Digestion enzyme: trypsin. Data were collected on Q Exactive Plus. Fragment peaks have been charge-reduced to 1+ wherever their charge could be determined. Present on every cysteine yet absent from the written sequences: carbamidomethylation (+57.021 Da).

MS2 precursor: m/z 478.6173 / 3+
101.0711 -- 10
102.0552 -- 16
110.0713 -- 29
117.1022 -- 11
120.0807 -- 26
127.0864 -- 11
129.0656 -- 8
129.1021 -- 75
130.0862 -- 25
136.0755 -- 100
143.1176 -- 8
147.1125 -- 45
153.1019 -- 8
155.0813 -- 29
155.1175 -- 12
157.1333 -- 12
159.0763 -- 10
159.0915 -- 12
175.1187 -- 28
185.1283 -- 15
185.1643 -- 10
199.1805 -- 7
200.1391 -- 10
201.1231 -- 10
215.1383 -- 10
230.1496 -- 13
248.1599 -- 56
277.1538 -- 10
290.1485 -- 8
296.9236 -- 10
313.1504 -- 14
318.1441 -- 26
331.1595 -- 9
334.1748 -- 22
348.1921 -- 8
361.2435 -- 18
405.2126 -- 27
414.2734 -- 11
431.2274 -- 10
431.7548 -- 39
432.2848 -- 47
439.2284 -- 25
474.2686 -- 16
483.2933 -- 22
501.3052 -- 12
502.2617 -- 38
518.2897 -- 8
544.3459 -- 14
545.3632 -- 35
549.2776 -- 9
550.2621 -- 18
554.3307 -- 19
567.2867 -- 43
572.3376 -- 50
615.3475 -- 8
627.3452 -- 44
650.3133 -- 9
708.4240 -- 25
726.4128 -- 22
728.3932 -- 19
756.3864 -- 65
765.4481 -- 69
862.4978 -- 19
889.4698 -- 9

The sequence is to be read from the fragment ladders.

The precursor is at m/z 478.6173, its charge is 3+, and its neutral mass is 1432.830 Da.

y series, reading in from the C-terminus, initial value water plus a proton (19.018):
y1 147.1125: +128.0947 = K
y2 248.1599: +101.0474 = T
y3 361.2435: +113.0836 = L/I
y4 432.2848: +71.0413 = A
y5 545.3632: +113.0784 = L/I
y6 708.4240: +163.0608 = Y
y7 765.4481: +57.0241 = G
y8 862.4978: +97.0497 = P
Final y -> MH+: 571.34 = a gap, left open

The b ions, taken from the N-terminus, build up from a proton (1.007):
b 414.2734: +413.2661 = a gap, left open
b 501.3052: +87.0318 = S
b 572.3376: +71.0324 = A
b 726.4128: +154.0752 = tentatively G + P, order unknown
b 889.4698: +163.0570 = Y

Sequence with mass gaps: {413.2661}SAPGYLALTK. Leu and Ile weigh the same, so both are written L.

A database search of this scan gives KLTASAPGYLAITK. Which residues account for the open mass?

The gap of 413.2661 is KLTA, calculated 413.264.
Its calculated mass is 1432.829 Da, and the precursor gives 1432.830.

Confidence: 99%
Peak identities:
imm. Y 136.0755
y1-H2O 129.1021
y7 765.4481
y2 248.1599
b6 572.3376
y4 432.2848
y1 147.1125
y8++ 431.7548
int. PGYLA 502.2617
y5 545.3632
int. PG 155.0813
int. GYLA 405.2126
int. PGY 318.1441
y1-NH3 130.0862
y6 708.4240
b8 726.4128
int. GYL 334.1748
b5-H2O 483.2933
y8 862.4978
b6-H2O 554.3307
y3 361.2435
int. LA 185.1283
int. SAPG 313.1504
a6 544.3459
y2-H2O 230.1496
int. LA-CO 157.1333
b5 501.3052
b4 414.2734
int. PG-CO 127.0864
int. LT 215.1383
int. YL 277.1538
int. PGYL 431.2274
int. AS 159.0763
int. TASA 331.1595
b9 889.4698
int. YLA 348.1921
int. PGYLAI 615.3475